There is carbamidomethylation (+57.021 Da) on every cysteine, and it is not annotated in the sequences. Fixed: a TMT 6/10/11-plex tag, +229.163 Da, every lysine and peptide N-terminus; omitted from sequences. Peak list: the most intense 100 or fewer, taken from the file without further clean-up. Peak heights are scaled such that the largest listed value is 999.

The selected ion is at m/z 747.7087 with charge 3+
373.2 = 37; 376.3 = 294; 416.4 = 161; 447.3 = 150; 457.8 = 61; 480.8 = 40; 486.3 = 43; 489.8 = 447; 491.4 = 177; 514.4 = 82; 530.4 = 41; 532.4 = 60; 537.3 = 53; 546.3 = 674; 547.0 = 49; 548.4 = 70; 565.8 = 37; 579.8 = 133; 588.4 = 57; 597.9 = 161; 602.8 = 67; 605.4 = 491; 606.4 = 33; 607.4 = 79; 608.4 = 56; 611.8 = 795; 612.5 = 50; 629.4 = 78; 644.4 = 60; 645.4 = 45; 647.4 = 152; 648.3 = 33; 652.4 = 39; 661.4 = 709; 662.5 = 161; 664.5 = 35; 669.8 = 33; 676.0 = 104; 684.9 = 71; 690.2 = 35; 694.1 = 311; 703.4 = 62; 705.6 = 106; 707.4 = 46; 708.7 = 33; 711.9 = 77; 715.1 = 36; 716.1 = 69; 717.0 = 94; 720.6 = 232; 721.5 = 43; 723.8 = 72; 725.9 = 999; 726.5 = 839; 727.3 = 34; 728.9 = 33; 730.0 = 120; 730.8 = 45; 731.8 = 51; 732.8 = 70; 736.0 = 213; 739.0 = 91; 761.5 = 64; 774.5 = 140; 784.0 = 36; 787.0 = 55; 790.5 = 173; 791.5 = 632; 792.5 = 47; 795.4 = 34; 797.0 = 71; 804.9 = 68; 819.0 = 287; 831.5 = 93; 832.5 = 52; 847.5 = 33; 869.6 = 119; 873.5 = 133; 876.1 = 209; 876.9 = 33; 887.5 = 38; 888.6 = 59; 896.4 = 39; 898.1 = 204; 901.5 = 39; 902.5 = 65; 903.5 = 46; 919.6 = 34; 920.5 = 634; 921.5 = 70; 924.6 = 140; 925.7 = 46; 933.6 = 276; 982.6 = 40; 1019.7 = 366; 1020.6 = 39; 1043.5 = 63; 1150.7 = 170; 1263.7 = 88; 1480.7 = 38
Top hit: TFTDHM(+15.99)LMVEWNDK [99%]
Elemental formula: C94[13C]8H155N21[15N]2O29S2; Theoretical neutral mass: 2240.1012 Da; Observed mass: 2240.104 Da; Order taken from the database: T1-H5
Assignments:
376.3 y1
491.4 y2
605.4 y3
791.5 y4
920.5 y5
1019.7 y6
1150.7 y7
1263.7 y8
831.5 b5
416.4 b5^2+
489.8 b6^2+
546.3 b7^2+
611.8 b8^2+
661.4 b9^2+
725.9 b10^2+
819.0 b11^2+
876.1 b12^2+
933.6 b13^2+
902.5 y5-H2O
873.5 y12-H2O^2+
717.0 b10-H2O^2+
924.6 b13-H2O^2+
774.5 y10^2+ or y4-NH3
606.4 y3 13C
792.5 y4 13C
832.5 b5 13C
921.5 y5 13C
1020.6 y6 13C

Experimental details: Organism of origin: Homo sapiens. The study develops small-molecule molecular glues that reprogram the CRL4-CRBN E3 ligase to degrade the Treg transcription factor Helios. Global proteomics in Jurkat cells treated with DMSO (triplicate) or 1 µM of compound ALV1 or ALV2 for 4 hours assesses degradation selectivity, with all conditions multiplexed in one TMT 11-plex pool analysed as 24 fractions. Conditions of this sample: run type: fraction series; strain: Jurkat; material: cells; health: T-cell acute lymphoblastic leukemia cell line; time: 4 hours; tmt channels: vehicle (DMSO) x3, ALV1 1 µM, ALV2 1 µM; fraction: 15. Digestion enzyme: trypsin. The mass spectrometer used was Orbitrap Fusion Lumos, with CID as the fragmentation method. Fragment masses are of low resolution, good to about 0.5 m/z.